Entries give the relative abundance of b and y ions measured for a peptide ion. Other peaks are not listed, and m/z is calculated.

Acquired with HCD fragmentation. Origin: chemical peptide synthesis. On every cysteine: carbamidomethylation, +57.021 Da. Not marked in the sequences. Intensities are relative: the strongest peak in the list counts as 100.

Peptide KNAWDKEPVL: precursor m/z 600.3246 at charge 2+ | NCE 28
[132.102, 13.5] y1
[231.170, 12.9] y2
[243.145, 8.6] b2
[314.182, 8.3] b3
[328.223, 74.1] y3
[436.717, 5.8] b7++
[457.266, 4.8] y4
[485.243, 33.9] b8++
[500.262, 9.5] b4
[534.777, 100.0] b9++
[585.361, 9.4] y5
[615.289, 20.1] b5
[700.388, 17.4] y6
[743.383, 8.9] b6
[872.426, 39.6] b7
[886.467, 17.9] y7
[957.504, 19.5] y8
[969.479, 5.2] b8
[1071.547, 33.7] y9

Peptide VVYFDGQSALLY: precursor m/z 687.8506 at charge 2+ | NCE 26
[182.081, 100.0] y1
[199.144, 31.1] b2
[295.165, 97.4] y2
[362.207, 12.2] b3
[408.249, 5.8] y3
[809.383, 11.6] b7
[896.415, 11.4] b8
[967.452, 81.6] b9
[1080.536, 92.5] b10
[1193.620, 18.1] b11

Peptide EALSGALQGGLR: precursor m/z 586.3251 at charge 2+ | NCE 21
[175.119, 10.5] y1
[201.087, 41.8] b2
[288.203, 3.6] y2
[314.171, 33.0] b3
[322.198, 0.9] y6++
[345.224, 8.1] y3
[357.716, 1.5] y7++
[386.227, 2.1] y8++
[401.203, 18.1] b4
[402.246, 58.6] y4
[429.743, 31.6] y9++
[458.225, 5.3] b5
[486.285, 62.0] y10++
[521.804, 5.1] y11++
[529.262, 17.3] b6
[530.305, 53.5] y5
[642.346, 11.7] b7
[643.389, 60.2] y6
[714.426, 24.5] y7
[770.404, 10.4] b8
[771.447, 78.6] y8
[827.426, 2.5] b9
[858.479, 100.0] y9
[884.447, 1.4] b10
[971.563, 17.9] y10
[997.531, 1.5] b11

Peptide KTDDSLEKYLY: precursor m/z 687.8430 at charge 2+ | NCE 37
[182.081, 47.2] y1
[230.150, 15.3] b2
[295.165, 40.2] y2
[345.177, 29.1] b3
[460.204, 35.4] b4
[540.764, 14.3] b9++
[547.236, 15.3] b5
[586.324, 14.5] y4
[660.320, 36.6] b6
[789.362, 100.0] b7
[917.457, 47.7] b8
[1080.521, 13.0] b9